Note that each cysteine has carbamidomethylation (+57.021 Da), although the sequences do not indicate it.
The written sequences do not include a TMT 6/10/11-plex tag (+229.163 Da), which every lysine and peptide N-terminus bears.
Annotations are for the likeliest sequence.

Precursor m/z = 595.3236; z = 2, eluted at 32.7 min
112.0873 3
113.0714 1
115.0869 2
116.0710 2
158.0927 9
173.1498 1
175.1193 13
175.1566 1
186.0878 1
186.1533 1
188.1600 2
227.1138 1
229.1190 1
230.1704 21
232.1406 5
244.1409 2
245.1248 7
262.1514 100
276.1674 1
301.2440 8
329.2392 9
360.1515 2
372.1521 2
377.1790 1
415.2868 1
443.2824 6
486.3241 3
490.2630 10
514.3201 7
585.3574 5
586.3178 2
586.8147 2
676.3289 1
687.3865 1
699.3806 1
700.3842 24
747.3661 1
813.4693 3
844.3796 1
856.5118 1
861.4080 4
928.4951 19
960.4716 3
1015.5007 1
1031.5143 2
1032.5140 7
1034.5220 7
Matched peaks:
112.0873  immonium R-NH3
158.0927  y(1)-NH3
175.1193  y(1)
186.0878  int. NA
229.1190  int. DI
230.1704  cleaved tag
244.1409  y(2)-H2O
245.1248  y(2)-NH3
262.1514  y(2)
301.2440  a(1)
329.2392  b(1)
360.1515  y(3)-NH3
372.1521  int. NAAD
377.1790  y(3)
415.2868  a(2)
443.2824  b(2)
486.3241  a(3)
490.2630  y(4)
514.3201  b(3)
585.3574  b(4)
586.3178  precursor-H2O 2+
586.8147  precursor-NH3 2+
676.3289  y(6)
700.3842  b(5)
747.3661  y(7)
813.4693  b(6)
844.3796  y(8)-NH3
861.4080  y(8)
928.4951  b(7)
Call: VNAADIDSR, probability 99%
Explained intensity: 87%
Cleavages seen: 8 of 8
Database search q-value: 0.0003
Protein: Tyrosine-protein phosphatase non-receptor type (PTPN6, A0A669EKV6)
Species: Oreochromis niloticus
Residues the ladder does not order: none

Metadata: Source species: Oreochromis niloticus niloticus. Nile tilapia were infected with a virulent Streptococcus agalactiae strain (HN016) or its attenuated passage-derived strain (YM001), alongside uninfected controls, to study how the pathogen causes acute meningitis. Host tissues were analysed by TMT-labelled quantitative proteomics with high-pH peptide fractionation. Sample conditions: fraction: 5. Digestion was done with trypsin. Run on Q Exactive, fragmented with HCD.